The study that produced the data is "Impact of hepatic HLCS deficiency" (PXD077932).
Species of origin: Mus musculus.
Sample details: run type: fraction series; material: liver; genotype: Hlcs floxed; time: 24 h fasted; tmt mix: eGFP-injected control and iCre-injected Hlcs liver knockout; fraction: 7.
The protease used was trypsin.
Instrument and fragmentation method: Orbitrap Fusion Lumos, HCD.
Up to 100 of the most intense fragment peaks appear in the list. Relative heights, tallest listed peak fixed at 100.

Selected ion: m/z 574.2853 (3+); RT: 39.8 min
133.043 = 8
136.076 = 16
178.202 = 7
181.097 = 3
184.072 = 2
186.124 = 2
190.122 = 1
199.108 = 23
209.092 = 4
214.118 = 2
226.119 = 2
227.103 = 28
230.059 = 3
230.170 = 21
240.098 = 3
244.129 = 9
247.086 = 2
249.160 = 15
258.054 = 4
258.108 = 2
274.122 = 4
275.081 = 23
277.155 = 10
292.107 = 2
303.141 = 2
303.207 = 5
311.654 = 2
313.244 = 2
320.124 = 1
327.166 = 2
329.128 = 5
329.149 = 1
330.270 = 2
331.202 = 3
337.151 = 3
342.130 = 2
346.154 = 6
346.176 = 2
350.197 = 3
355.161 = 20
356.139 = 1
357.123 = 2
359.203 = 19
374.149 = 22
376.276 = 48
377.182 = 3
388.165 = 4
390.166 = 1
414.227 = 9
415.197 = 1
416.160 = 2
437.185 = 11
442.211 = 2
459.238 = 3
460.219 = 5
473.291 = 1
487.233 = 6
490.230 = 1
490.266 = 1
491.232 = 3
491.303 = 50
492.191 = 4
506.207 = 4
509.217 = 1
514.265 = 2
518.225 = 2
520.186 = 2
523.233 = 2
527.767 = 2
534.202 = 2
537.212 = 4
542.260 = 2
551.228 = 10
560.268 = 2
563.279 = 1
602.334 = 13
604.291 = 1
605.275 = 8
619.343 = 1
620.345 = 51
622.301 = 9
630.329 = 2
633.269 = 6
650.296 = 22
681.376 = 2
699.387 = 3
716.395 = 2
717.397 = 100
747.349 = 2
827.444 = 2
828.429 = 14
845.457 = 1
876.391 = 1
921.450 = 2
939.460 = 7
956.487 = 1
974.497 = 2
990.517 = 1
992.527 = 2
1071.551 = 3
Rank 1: YLC(+57.02)NVPEQPEDK(+229.16) - 0.99
PTMs: carbamidomethylation on C3 and a TMT 6/10/11-plex tag on K12 | Monoisotopic mass: 1719.8341 Da | Share of listed intensity explained: 81% | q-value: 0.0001 | From protein: Long-chain fatty acid transport protein 5 (Slc27a5, Q4LDG0) | Species: Mus musculus | Residues whose order the peaks leave open: Y1-L2
Annotated peaks: y1 (376.276), y2 (491.303), y3 (620.345), y4 (717.397), y4²⁺ (359.203), y5 (845.457), y6 (974.497), y7 (1071.551), b2 (277.155), b3 (437.185), b4 (551.228), b5 (650.296), b6 (747.349), b7 (876.391), y2-H2O (473.291), y3-H2O (602.334), y4-H2O (699.387), y4-H2O²⁺ (350.197), y5-H2O (827.444), y5-NH3 (828.429), y5-H2O²⁺ (414.227), y6-H2O (956.487), y7-NH3²⁺ (527.767), b4-NH3 (534.202), b5-NH3 (633.269), a2 (249.160), a4 (523.233), a5 (622.301), int NV-CO (186.124), int PE-CO (199.108), int PE-H2O (209.092), int NV (214.118), int QP (226.119), int PE (227.103), int EQ-H2O (240.098), int C(+57.02)N-CO (247.086), int EQ (258.108), int LC(+57.02) (274.122), int C(+57.02)N (275.081), int PEQ-H2O (337.151), int PED (342.130), int PEQ (355.161), int C(+57.02)NV (374.149), int LC(+57.02)N (388.165), int LC(+57.02)NV (487.233), imm(C(cam)) (133.043), imm(Y) (136.076), intact tag (230.170)